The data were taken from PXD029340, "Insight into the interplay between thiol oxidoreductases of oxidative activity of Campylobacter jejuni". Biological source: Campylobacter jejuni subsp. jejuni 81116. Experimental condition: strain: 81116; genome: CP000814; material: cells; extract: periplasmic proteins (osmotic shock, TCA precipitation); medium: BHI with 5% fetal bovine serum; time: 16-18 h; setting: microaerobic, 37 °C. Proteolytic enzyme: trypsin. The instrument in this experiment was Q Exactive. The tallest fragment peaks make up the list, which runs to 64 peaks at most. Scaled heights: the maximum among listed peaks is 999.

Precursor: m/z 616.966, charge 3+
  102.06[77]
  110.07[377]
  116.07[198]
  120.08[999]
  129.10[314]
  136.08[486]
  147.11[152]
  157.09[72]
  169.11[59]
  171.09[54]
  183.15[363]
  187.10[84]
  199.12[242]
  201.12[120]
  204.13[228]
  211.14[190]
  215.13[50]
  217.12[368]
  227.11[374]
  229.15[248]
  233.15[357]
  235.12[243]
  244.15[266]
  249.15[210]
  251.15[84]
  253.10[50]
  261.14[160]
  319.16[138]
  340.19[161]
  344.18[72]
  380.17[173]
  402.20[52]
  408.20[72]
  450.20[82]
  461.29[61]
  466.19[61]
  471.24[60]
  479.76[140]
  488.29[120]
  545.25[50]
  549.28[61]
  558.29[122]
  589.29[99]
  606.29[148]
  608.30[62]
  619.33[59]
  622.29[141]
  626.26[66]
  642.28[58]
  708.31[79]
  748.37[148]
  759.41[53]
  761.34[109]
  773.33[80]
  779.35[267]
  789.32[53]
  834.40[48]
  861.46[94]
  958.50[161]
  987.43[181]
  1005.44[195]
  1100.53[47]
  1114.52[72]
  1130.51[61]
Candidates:
  FLM[+15.9949]DHELLDIGVMDGK (99%)
Modified residues: oxidation on M3
Explained intensity: 23%
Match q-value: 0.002
Residues the ladder does not order: F1-M3, D4-E6, G11-V12, G15-K16
Fragment annotation:
  102.06[77] [immonium E]
  110.07[377] [immonium H]
  116.07[198] [?]
  120.08[999] [immonium F]
  129.10[314] [?]
  136.08[486] [?]
  147.11[152] [?]
  157.09[72] [?]
  169.11[59] [?]
  171.09[54] [?]
  183.15[363] [?]
  187.10[84] [?]
  199.12[242] [?]
  201.12[120] [?]
  204.13[228] [y2]
  211.14[190] [?]
  215.13[50] [?]
  217.12[368] [?]
  227.11[374] [?]
  229.15[248] [?]
  233.15[357] [?]
  235.12[243] [?]
  244.15[266] [?]
  249.15[210] [?]
  251.15[84] [?]
  253.10[50] [?]
  261.14[160] [?]
  319.16[138] [y3]
  340.19[161] [?]
  344.18[72] [?]
  380.17[173] [?]
  402.20[52] [?]
  408.20[72] [b3]
  450.20[82] [y4]
  461.29[61] [?]
  466.19[61] [?]
  471.24[60] [?]
  479.76[140] [?]
  488.29[120] [?]
  545.25[50] [?]
  549.28[61] [?]
  558.29[122] [?]
  589.29[99] [?]
  606.29[148] [y6]
  608.30[62] [?]
  619.33[59] [?]
  622.29[141] [?]
  626.26[66] [?]
  642.28[58] [?]
  708.31[79] [?]
  748.37[148] [?]
  759.41[53] [?]
  761.34[109] [?]
  773.33[80] [?]
  779.35[267] [?]
  789.32[53] [b6]
  834.40[48] [y8]
  861.46[94] [?]
  958.50[161] [?]
  987.43[181] [?]
  1005.44[195] [?]
  1100.53[47] [?]
  1114.52[72] [?]
  1130.51[61] [b9]